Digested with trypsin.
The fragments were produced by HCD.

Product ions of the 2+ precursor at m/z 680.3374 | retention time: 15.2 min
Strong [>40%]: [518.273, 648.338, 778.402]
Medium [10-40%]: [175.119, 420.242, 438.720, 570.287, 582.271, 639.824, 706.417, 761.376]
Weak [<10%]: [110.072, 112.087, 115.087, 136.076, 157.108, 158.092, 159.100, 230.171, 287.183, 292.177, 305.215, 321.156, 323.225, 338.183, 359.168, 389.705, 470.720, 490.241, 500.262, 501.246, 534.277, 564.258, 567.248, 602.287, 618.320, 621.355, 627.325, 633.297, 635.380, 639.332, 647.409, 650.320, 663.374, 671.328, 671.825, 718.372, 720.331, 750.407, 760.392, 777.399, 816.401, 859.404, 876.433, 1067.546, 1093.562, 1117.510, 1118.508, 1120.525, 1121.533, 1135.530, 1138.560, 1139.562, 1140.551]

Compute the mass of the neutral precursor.
1358.660 Da; that is (m/z − 1.00728) times 2.

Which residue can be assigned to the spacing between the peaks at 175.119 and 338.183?
Taking the difference yields 163.064, in agreement with tyrosine (Y), residue mass 163.063.

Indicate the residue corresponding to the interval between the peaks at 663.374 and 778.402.
Measured gap 115.028 versus residue mass 115.027: a match to aspartate (D).

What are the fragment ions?
imm(R-NH3) 112.087
imm(Y) 136.076
y1-H2O 157.108
y1-NH3 158.092
y1 175.119
tag ion 305.215
y2-NH3 321.156
y2 338.183
SRD internal 359.168
b4++ 389.705
b1 420.242
y7-CH4SO++ 438.720
y7++ 470.720
y4-CH4SO 518.273
y4-H2O 564.258
y4 582.271
y5-CH4SO 633.297
a3 635.380
parent-CH4SO++ 648.338
b3 663.374
parent-H2O++ 671.328
parent-NH3++ 671.825
a4 750.407
b4-H2O 760.392
b4-NH3 761.376
b4 778.402
y7-CH4SO 876.433

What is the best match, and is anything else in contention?
1) [+304.2071]-DSRDPM[+15.9949]YR - 0.98

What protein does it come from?
Nuclear receptor coactivator 5 (NCOA5, Q9HCD5, Homo sapiens), residues 115 to 122.

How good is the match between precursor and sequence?
The error is +2.1 ppm relative to the theoretical m/z of 680.3359.